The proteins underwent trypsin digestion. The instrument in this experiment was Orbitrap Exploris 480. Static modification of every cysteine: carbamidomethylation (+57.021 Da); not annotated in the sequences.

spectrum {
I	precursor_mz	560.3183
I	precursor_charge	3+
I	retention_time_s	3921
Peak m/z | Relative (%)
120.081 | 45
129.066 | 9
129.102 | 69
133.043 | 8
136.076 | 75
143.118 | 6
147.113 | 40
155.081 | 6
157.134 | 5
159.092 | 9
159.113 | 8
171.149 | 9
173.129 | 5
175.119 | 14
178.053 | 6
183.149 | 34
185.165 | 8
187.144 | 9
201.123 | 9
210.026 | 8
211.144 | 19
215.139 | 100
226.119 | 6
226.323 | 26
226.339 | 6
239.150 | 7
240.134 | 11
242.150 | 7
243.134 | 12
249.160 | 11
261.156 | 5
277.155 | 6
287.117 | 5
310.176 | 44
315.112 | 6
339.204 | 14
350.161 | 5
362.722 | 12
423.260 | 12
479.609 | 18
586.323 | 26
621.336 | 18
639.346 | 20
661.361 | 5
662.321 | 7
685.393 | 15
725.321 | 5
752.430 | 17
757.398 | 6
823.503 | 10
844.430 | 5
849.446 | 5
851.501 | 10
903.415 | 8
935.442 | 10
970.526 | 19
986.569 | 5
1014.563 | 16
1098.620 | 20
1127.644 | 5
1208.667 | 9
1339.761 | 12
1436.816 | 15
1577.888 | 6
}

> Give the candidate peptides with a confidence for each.
ELPLQKGDIVYIYK - near certain

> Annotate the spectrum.
147.113 y1, 310.176 y2, 423.260 y3, 586.323 y4, 685.393 y5, 970.526 y8, 1098.620 y9, 1339.761 y11, 1436.816 y12, 479.609 y12^3, 243.134 b2, 129.102 y1-18, 1208.667 y10-18, 215.139 a2, 183.149 internal LP-28, 211.144 internal LP, 242.150 internal LQ, 249.160 internal YI-28, 277.155 internal YI, 339.204 internal PLQ, 639.346 internal PLQKGD, 136.076 Y immonium